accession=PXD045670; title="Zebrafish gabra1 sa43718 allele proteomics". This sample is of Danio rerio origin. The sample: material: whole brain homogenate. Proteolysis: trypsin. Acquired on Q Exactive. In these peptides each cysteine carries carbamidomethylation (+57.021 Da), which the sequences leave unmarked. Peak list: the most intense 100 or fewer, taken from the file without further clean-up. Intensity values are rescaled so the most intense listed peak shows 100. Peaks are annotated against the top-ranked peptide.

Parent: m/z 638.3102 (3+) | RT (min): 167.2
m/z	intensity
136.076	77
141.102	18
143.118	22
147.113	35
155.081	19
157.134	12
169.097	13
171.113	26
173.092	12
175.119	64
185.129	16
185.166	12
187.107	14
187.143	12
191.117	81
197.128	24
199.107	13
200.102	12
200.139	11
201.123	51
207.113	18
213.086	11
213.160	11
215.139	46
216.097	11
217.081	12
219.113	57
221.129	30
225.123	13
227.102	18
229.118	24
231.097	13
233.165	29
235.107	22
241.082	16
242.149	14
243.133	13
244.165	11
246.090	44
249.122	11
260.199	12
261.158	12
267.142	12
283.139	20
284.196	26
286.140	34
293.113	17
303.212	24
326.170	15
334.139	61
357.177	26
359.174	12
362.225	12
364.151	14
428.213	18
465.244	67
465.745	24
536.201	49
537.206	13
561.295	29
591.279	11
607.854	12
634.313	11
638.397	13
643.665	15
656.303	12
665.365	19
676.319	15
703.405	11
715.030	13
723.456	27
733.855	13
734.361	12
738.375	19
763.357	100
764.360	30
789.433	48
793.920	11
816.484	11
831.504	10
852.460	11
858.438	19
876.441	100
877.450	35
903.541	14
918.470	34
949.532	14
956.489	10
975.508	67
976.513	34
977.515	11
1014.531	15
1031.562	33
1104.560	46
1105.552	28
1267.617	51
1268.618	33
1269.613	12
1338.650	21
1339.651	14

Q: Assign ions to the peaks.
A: 136.08 = immonium Y, 175.12 = y1+, 191.12 = a2+, 200.10 = GAA internal, 219.11 = b2+, 242.15 = LGA internal, 286.14 = DLG internal, 303.21 = y2+, 334.14 = b3+, 357.18 = ADLG internal, 364.15 = AYE internal, 561.30 = y4+, 634.31 = y10++, 676.32 = y5+, 733.86 = y13++, 734.36 = y13++ iso1, 763.36 = y6+, 764.36 = y6+ iso1, 858.44 = y7-H2O+, 876.44 = y7+, 877.45 = y7+ iso1, 975.51 = y8+, 976.51 = y8+ iso1, 977.52 = y8+ iso2, 1104.56 = y9+, 1267.62 = y10+, 1268.62 = y10+ iso1, 1269.61 = y10+ iso2, 1338.65 = y11+, 1339.65 = y11+ iso1

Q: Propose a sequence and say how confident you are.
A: FADLGAAYEVLSDEEKR [90%]

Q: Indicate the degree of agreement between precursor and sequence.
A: Error -6.6 ppm vs. calculated m/z 638.3144.

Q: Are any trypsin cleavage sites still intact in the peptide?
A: 1 found, after K16.

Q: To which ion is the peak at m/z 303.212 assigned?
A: The identity of the m/z 303.212 peak is y2+: the last 2 residues (KR), charge 1+.